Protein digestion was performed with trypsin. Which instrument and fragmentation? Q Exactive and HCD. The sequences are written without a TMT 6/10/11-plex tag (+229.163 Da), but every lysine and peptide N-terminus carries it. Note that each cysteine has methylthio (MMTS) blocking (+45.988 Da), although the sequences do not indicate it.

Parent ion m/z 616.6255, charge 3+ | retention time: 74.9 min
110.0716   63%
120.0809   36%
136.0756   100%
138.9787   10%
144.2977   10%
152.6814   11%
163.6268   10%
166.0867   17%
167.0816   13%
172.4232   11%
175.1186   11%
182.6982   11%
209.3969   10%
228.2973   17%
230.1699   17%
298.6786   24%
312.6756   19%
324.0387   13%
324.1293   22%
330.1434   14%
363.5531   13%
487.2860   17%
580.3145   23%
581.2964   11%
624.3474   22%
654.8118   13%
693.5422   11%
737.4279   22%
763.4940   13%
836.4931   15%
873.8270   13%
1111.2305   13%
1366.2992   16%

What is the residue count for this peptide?
It contains 13 residues.

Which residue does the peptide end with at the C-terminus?
Phenylalanine, written F.

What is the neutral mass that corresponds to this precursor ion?
1846.855 Da [(m/z − 1.00728) × 3].

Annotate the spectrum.
110.0716 (Imm-H), 120.0809 (Imm-F), 136.0756 (Imm-Y), 166.0867 (y1), 230.1699 (cleaved tag), 312.6756 (b3 2+), 324.1293 (internal AHD), 487.2860 (b2), 580.3145 (b8 2+), 624.3474 (b3), 654.8118 (b9 2+), 737.4279 (b4), 836.4931 (b5)

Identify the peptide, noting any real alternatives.
- AWHLVAHDCPNYF - 99%

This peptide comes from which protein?
Aldo-keto reductase family 7 like/pseudo (AKR7L, G1SCQ1), residues 326 to 338; number of other genes with the same peptide: 1.

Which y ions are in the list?
y1.